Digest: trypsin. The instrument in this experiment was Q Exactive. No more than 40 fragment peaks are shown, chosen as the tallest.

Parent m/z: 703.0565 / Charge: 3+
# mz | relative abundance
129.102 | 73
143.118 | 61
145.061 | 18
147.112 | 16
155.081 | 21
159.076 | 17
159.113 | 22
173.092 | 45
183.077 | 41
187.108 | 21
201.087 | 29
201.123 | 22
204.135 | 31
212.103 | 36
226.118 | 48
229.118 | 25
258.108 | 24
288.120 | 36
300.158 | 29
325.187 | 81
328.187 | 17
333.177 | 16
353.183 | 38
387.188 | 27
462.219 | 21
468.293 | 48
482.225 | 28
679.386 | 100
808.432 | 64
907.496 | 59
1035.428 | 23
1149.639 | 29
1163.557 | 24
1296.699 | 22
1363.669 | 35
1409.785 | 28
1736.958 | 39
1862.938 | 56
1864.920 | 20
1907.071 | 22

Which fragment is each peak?
468.29 y4 | 679.39 y6 | 808.43 y7 | 907.50 y8 | 1149.64 y10 | 1296.70 y11 | 1409.79 y12 | 1736.96 y15 | 1907.07 y17 | 201.09 b2 | 258.11 b3 | 183.08 b2-H2O | 353.18 b4-H2O | 482.23 b5-H2O | 173.09 a2 | 201.12 int. EV-CO | 212.10 int. PN | 229.12 int. EV | 328.19 int. EVV

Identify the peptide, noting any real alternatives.
EAGIEVVLFNKVEPNPPVR
Reliability: 0.99
Not ruled out: none close